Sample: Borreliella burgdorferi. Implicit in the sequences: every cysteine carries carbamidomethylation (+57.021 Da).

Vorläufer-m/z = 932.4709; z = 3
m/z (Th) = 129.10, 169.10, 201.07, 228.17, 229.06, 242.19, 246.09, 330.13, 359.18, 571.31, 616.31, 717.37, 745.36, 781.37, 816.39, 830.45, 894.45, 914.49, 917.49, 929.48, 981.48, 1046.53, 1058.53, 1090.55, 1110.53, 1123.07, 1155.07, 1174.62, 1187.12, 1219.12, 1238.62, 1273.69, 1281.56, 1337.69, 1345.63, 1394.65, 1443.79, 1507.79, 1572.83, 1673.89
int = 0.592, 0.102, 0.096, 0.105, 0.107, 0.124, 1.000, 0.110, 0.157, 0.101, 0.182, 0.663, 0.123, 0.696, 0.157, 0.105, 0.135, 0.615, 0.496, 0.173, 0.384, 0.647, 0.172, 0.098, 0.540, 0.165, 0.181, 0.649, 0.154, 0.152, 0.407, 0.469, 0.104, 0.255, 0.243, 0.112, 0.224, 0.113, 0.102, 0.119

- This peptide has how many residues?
  Residues: 24.

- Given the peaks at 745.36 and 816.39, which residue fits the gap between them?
  Measured gap 71.03 versus residue mass 71.04: a match to alanine (A).

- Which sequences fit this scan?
  1) MNIKEEAIETEGIVKESLPNTM(ox)FR	0.99

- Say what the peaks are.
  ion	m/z
y6	781.37
y7 +L	894.45
y8 +S	981.48
y9 +E	1110.53
y10 +K	1238.62
y11 +V	1337.69
y13 +GI	1507.79
y19(2+)	1090.55
y20(2+) +E	1155.07
y21(2+) +K	1219.12
b2 +MN	246.09
b3 +I	359.18
b5 +KE	616.31
b6 +E	745.36
b7 +A	816.39
b8 +I	929.48
b12	1345.63
y7-64	830.45
y8-64	917.49
y9-64	1046.53
y10-64	1174.62
y11-64	1273.69
y13-64	1443.79
y14-64	1572.83
y15-64	1673.89
y20-64(2+)	1123.07
y21-64(2+)	1187.12
b2-17	229.06
a6	717.37
internal VK	228.17
internal IK	242.19
internal EEA	330.13

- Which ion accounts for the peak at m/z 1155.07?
  It is y20(2+) at m/z 1155.07: the last 20 residues (EEAIETEGIVKESLPNTMFR), charge 2+.

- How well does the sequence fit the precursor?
  Error +1.0 ppm vs. calculated m/z 932.4700.